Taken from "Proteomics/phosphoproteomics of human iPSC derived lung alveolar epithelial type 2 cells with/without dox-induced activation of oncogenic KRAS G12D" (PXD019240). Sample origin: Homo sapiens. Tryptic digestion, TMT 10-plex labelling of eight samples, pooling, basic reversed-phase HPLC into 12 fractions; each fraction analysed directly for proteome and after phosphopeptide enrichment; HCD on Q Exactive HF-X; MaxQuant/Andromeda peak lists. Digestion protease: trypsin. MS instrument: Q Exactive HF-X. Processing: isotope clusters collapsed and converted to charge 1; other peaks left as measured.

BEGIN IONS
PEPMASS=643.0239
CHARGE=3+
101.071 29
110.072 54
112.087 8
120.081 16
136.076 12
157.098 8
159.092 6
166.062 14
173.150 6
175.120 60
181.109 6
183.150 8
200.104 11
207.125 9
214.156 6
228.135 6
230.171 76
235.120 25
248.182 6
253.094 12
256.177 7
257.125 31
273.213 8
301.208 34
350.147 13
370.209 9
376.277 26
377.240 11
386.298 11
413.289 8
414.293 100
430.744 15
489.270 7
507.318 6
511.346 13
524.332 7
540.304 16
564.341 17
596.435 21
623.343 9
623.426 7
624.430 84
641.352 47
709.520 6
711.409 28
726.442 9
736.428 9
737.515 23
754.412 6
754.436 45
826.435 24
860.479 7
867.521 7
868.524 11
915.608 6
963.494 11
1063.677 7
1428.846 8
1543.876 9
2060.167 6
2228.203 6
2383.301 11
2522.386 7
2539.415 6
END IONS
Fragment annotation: 376.277 = y1, 507.318 = y2, 564.341 = y3, 711.409 = y4, 826.435 = y5, 963.494 = y6, 377.240 = b1, 540.304 = b2, 641.352 = b3, 754.436 = b4, 867.521 = b5, 623.343 = b3-H2O, 736.428 = b4-H2O, 726.442 = a4, 350.147 = int. PHD, 110.072 = imm. H, 120.081 = imm. F, 136.076 = imm. Y, 230.171 = cleaved tag
Possible identities:
1. [+229.1629]-FYTLIPHDFGMK[+229.1629] (confident)
PTMs: a TMT 6/10/11-plex tag on the N-terminus and a TMT 6/10/11-plex tag on K12
Elemental formula: C87[13C]8H141N17[15N]2O21S
Error: +1.0 ppm
From protein: Poly [ADP-ribose] polymerase 1 (PARP1, P09874)
Position in protein: 736-747
Species: Homo sapiens